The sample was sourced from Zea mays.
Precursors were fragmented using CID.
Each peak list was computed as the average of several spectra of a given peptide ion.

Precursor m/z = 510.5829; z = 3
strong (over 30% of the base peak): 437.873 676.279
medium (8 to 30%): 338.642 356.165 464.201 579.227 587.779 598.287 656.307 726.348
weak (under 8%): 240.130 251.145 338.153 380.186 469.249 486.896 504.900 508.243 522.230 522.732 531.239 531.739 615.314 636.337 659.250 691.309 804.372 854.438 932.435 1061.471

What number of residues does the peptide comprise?
Number of residues: 13.

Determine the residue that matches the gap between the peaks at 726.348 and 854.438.
The separation is 128.090, consistent with lysine (K) at residue mass 128.095.

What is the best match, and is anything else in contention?
1. AFHLEQKPDSSDR | 0.99

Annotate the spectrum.
251.145 (internal-HL), 338.153 (b3-H2O), 338.642 (y6²⁺), 356.165 (b3), 380.186 (internal-HLE), 437.873 (y11³⁺), 464.201 (y4), 469.249 (b4), 486.896 (y12³⁺), 504.900 (prec-NH3³⁺), 508.243 (internal-HLEQ), 522.230 (y9-H2O²⁺), 522.732 (y9-H2O²⁺ 13C), 531.239 (y9²⁺), 531.739 (y9²⁺ 13C), 579.227 (y5), 587.779 (y10²⁺), 598.287 (b5), 656.307 (y11²⁺), 659.250 (y6-NH3), 676.279 (y6), 726.348 (b6), 804.372 (y7), 854.438 (b7), 932.435 (y8), 1061.471 (y9)